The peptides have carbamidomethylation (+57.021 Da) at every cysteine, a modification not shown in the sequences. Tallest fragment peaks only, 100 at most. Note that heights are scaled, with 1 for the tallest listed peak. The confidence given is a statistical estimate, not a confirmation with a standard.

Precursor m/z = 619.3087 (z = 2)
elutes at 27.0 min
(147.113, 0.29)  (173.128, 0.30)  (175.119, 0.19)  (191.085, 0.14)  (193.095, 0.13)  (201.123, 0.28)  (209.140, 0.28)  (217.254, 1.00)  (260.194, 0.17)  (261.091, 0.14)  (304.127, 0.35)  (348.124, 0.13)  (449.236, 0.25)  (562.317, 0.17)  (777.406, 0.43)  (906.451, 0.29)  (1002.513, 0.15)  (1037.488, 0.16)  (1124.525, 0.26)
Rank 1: ISMESQLSNTK
Conf.: secure, 99%
Other contenders: none found
Modifications: none
Elemental formula: C50H88N14O20S
Monoisotopic mass: 1236.6020 Da
Backbone bonds with an ion: 7 of 10
Protein match: Laminin subunit alpha-5 (LAMA5, A0A3Q1MA79)
Location: 2945-2955
Precursor neutral mass: 1236.603 Da
Annotation:
- 147.113: y1+
- 173.128: a2+
- 201.123: b2+
- 261.091: int ME
- 348.124: int SME
- 449.236: y4+
- 562.317: y5+
- 777.406: y7+
- 906.451: y8+
- 1037.488: y9+
- 1124.525: y10+

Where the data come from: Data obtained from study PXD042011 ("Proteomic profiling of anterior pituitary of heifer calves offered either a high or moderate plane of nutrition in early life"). Species sampled: Bos taurus. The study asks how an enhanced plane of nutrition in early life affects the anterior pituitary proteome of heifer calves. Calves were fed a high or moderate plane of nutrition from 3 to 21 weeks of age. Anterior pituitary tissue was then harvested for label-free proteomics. Sample details: material: anterior pituitary; time: 21 weeks of age. Digestion enzyme: trypsin. Precursors were fragmented using HCD; instrument: Q Exactive HF.